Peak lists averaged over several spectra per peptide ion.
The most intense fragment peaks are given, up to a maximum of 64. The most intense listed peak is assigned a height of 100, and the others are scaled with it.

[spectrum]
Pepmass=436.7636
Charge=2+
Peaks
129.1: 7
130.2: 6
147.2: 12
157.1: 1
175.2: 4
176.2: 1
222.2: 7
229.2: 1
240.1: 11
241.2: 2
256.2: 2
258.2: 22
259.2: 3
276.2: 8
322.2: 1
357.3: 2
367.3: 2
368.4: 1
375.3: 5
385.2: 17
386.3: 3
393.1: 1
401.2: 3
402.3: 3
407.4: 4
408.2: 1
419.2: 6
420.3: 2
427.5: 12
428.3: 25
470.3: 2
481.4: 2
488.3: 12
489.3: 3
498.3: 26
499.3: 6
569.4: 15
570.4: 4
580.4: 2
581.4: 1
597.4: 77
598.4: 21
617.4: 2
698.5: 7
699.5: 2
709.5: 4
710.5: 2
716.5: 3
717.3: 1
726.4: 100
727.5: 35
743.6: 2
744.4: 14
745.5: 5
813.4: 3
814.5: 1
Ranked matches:
#1 RVEIVEK	very strong, 99%
Formula: C38H69N11O12 | Monoisotopic mass: 871.5127 Da | Explained intensity: 71% | Cleavages seen: 6 of 6 | Order not fixed by the main ion series: none
Assigned peaks:
m/z 147.2: y1
m/z 276.2: y2
m/z 375.3: y3
m/z 488.3: y4
m/z 617.4: y5
m/z 716.5: y6
m/z 385.2: b3
m/z 498.3: b4
m/z 597.4: b5
m/z 726.4: b6
m/z 258.2: y2-H2O
m/z 580.4: b5-NH3
m/z 709.5: b6-NH3
m/z 569.4: a5
m/z 386.3: b3+i
m/z 489.3: y4+i
m/z 499.3: b4+i
m/z 581.4: b5-NH3+i
m/z 598.4: b5+i
m/z 710.5: b6-NH3+i
m/z 727.5: b6+i

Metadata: Sample from Schizosaccharomyces pombe. Spectra were acquired by CID fragmentation. Fragment tolerance: 0.5 m/z.